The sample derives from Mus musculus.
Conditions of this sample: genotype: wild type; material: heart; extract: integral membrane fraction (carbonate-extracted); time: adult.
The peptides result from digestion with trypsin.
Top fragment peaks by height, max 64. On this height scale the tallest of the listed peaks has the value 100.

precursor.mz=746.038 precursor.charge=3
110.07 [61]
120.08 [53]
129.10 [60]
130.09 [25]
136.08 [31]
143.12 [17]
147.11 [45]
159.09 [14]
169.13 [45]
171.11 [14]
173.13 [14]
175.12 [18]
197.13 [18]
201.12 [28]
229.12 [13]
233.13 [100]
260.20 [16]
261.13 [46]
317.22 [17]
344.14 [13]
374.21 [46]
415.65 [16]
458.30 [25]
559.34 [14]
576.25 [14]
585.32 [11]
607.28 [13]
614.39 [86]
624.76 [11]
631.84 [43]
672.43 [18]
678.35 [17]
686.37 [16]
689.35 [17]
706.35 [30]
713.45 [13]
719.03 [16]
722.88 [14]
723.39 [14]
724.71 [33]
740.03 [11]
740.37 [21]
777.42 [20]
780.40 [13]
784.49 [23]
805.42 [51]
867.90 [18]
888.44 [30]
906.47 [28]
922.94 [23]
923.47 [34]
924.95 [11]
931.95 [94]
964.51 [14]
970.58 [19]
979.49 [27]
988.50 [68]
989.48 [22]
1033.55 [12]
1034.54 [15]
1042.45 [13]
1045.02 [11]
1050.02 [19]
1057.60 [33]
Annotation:
* 147.11 = y1
* 260.20 = y2
* 317.22 = y3
* 614.39 = y6
* 713.45 = y7
* 784.49 = y8
* 970.58 = y9
* 1057.60 = y10
* 780.40 = y14(2+)
* 888.44 = y16(2+)
* 931.95 = y17(2+)
* 988.50 = y18(2+)
* 261.13 = b2
* 374.21 = b3
* 1042.45 = b9
* 129.10 = y1-H2O
* 130.09 = y1-NH3
* 922.94 = y17-H2O(2+)
* 979.49 = y18-H2O(2+)
* 197.13 = b2-CH4SO
* 624.76 = b11-H2O(2+)
* 233.13 = a2
* 724.71 = prec-CH4SO(3+)
* 740.03 = prec-H2O(3+)
* 740.37 = prec-NH3(3+)
* 143.12 = internal AV-CO
* 171.11 = internal AV
* 173.13 = internal IS-CO
* 201.12 = internal IS
* 110.07 = H immonium
* 159.09 = W immonium
First choice: M[+15.9949]LISSEDVLHSWAVPSLGLK with a calcium ion in place of two protons (+37.947 Da) (unlocalised)
Probability correct: 0.90
Precursor neutral mass: 2235.092 Da